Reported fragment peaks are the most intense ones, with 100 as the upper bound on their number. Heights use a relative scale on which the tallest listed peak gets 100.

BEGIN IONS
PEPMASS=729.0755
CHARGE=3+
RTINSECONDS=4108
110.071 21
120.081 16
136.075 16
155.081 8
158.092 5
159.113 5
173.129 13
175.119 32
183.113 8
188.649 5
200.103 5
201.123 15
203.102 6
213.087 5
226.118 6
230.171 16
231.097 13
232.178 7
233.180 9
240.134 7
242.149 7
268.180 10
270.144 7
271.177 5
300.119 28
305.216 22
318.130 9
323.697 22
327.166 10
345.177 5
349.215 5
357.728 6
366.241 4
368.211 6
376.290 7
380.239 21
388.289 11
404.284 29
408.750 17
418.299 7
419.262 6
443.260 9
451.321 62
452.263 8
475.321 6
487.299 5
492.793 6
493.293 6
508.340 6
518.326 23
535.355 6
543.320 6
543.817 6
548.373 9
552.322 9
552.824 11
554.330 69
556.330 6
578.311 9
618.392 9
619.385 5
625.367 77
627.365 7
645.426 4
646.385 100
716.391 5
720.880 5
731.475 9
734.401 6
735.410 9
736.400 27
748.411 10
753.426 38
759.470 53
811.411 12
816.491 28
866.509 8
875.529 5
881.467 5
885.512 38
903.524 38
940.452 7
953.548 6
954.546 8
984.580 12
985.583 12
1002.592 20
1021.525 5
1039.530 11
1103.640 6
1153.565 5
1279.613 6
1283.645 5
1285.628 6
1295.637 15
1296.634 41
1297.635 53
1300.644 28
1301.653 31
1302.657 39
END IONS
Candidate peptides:
1. [+304.2071]-VNQIGSVTESLQACK[+304.2071] [80%]
2. [+304.2071]-VNQIGSVTESIQACK[+304.2071] [20%]
Neutral mass: 2184.205 Da
Peak assignments for the first candidate:
| m/z | ion |
|---|---|
| 646.385 | b3 |
| 625.367 | y3 |
| 554.330 | y2 |
| 451.321 | y1 |
| 759.470 | b4 |
| 885.512 | b6-H2O |
| 753.426 | y4 |
| 903.524 | b6 |
| 404.284 | b1 |
| 300.119 | internal TES-H2O |
| 816.491 | b5 |
| 736.400 | y4-NH3 |
| 518.326 | b2 |
| 305.216 | intact tag |
| 1002.592 | b7 |
| 201.123 | internal VT |
| 173.129 | internal VT-CO |
| 231.097 | internal TE |
| 985.583 | b7-H2O iso1 |
| 984.580 | b7-H2O |
| 318.130 | internal TES |
| 731.475 | a4 |
| 735.410 | y4-H2O |
| 618.392 | a3 |
| 866.509 | y5 |
| 183.113 | internal VT-H2O |
| 376.290 | a1 |
| 242.149 | internal QI |
| 1103.640 | b8 |
| 203.102 | internal TE-CO |
| 953.548 | y6 |
| 875.529 | a6 |
| 200.103 | internal QA |
| 213.087 | internal TE-H2O |
| 345.177 | internal GSVT |

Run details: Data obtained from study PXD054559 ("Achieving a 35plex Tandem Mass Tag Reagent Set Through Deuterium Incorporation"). Sample from Homo sapiens. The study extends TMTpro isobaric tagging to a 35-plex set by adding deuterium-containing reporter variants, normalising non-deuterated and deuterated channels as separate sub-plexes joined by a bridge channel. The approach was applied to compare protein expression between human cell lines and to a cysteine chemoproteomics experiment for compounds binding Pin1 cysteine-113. Sample conditions: material: cells. Protein digestion was performed with trypsin. Fragmentation: HCD.